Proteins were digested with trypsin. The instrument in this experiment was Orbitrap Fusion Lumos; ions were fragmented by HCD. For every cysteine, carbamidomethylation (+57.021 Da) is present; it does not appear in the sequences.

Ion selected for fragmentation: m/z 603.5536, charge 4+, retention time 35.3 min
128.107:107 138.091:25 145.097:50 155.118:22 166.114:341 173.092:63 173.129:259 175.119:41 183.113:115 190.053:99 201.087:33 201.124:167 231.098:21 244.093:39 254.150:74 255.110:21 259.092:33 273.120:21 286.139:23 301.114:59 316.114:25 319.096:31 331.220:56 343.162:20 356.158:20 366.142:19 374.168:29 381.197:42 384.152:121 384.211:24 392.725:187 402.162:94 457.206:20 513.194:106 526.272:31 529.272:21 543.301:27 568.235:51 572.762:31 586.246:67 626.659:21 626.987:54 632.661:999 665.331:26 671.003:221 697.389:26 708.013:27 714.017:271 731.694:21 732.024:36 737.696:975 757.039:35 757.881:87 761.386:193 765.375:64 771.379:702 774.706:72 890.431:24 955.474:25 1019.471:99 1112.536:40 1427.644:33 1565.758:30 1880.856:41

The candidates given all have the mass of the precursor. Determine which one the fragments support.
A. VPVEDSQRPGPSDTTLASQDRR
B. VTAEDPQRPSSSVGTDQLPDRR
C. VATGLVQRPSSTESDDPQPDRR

It's B: VTAEDPQRPSSSVGTDQLPDRR. In terms of matched b and y ions, the counts are 4 for A, 13 for B and 6 for C.

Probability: 99%
Explained peaks: 632.661 -> y17+++, 737.696 -> y20+++, 771.379 -> y21+++, 166.114 -> y2++, 714.017 -> y19+++, 173.129 -> a2, 671.003 -> y18+++, 392.725 -> y6++, 201.124 -> b2, 183.113 -> b2-H2O, 402.162 -> int(GTDQ), 757.881 -> y14++, 254.150 -> b3-H2O, 173.092 -> int(TA), 331.220 -> y2, 145.097 -> int(TA-CO), 175.119 -> y1, 244.093 -> int(DQ), 201.087 -> int(AE), 526.272 -> y4-NH3, 543.301 -> y4, 316.114 -> int(AED), 384.211 -> y6-NH3++, 529.272 -> y9++